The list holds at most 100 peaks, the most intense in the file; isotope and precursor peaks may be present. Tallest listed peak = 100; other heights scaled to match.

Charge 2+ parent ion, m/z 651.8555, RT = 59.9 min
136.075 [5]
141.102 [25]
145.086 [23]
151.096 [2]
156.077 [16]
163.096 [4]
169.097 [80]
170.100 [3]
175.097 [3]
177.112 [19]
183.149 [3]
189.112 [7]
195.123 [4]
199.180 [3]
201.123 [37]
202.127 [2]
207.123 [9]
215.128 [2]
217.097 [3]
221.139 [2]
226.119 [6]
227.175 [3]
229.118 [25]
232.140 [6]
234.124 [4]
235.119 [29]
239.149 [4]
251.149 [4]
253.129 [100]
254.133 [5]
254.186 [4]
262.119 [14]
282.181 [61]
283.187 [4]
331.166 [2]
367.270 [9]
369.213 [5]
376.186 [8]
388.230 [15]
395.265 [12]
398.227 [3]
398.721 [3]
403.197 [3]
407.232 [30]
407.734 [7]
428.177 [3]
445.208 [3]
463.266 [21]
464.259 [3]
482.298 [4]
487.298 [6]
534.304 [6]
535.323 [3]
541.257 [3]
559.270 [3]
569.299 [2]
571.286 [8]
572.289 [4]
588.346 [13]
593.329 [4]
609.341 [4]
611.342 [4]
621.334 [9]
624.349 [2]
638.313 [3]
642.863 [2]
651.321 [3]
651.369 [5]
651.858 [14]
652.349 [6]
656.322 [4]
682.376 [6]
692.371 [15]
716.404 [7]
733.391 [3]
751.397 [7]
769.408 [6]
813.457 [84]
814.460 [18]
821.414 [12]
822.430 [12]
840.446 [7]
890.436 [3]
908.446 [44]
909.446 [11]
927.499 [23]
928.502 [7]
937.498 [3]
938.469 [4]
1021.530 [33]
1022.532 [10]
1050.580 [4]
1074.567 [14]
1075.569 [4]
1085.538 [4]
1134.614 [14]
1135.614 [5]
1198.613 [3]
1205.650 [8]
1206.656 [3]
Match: PAILSEASAPIPH (confidence 99%)
Elemental formula: C59H95N15O18 | Share of listed intensity explained: 59% | Bonds covered: 12 of 12 | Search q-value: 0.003 | Protein match: Syntenin-1 (SDCBP, O00560) | Residues: 29-41 | Species: Homo sapiens | Measured neutral mass: 1301.696 Da | Residues whose order the peaks leave open: none
Fragment ions:
253.129 y2
169.097 b2
282.181 b3
908.446 y9
201.123 internal-LS
1021.530 y10
235.119 y2-H2O
141.102 a2
463.266 y4
156.077 y1
692.371 y7
651.858 parent^2
1134.614 y11
821.414 y8
395.265 b4
822.430 b9-H2O
909.446 y9 iso1
1022.532 y10 iso1
621.334 y6
367.270 a4
1205.650 y12
840.446 b9
751.397 b8-H2O
769.408 b8
534.304 y5
682.376 b7
254.133 y2 iso1
369.213 internal-SAPI
1135.614 y11 iso1
283.187 b3 iso1
482.298 b5
254.186 a3
611.342 b6
593.329 b6-H2O
1050.580 b11
937.498 b10
227.175 internal-IL
890.436 y9-H2O
199.180 internal-IL-CO
170.100 b2 iso1
1206.656 y12 iso1
202.127 internal-LS iso1

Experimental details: Organism(s): Homo sapiens. Sample conditions: strain: LP-1; material: cell line MHC class I immunopeptides; extract: 20% acetonitrile C18 elution. Sample preparation did not include digestion with a protease. The measurements used Q Exactive as the mass spectrometer and HCD for fragmentation.